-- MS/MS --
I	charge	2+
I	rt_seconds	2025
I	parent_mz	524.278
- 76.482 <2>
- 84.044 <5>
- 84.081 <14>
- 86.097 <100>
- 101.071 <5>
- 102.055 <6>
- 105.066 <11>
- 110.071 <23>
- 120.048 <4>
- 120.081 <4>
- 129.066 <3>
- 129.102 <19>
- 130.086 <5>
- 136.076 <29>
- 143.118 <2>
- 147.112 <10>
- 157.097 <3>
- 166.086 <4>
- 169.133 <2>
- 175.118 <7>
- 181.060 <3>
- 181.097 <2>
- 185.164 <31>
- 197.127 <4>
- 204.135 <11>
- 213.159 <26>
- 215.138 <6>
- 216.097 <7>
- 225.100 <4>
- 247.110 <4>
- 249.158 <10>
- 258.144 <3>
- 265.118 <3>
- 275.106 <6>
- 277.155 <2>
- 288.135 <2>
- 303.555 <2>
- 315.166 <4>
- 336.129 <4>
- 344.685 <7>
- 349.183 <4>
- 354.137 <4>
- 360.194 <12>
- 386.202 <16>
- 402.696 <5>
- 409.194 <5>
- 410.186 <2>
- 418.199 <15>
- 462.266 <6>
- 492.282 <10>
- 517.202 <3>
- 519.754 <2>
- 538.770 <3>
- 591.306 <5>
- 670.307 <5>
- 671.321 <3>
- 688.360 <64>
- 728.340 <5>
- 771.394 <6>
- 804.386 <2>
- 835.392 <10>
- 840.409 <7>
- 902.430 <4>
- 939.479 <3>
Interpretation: LVM[Oxidation]PELSSR
Reliability: 99%
Elemental formula: C44H78N12O15S; Calculated monoisotopic mass: 1046.5430 Da; Matched intensity: 55%; Species: Bos taurus; Precursor neutral mass: 1046.541 Da
Assigned peaks: y1 +R at 175.12, y3 +SS at 349.18, y4 +L at 462.27, y5 +E at 591.31, y6 +P at 688.36, y6^2 at 344.69, y7 +M[Oxidation] at 835.39, y7^2 at 418.20, b2 +LV at 213.16, b3 +M[Oxidation] at 360.19, y7-CH4SO at 771.39, y7-CH4SO^2 at 386.20, y7-H2O^2 at 409.19, a2 at 185.16, VM[Oxidation] internal at 247.11, imm. E-H2O at 84.04, imm. L/I at 86.10, imm. E at 102.06

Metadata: The biological source of the sample is Bos taurus. The sample: strain: German Holstein; material: kidney cortex and medulla; medium: total mixed ration, 15% crude protein. Digest: trypsin. The instrument was Q Exactive HF.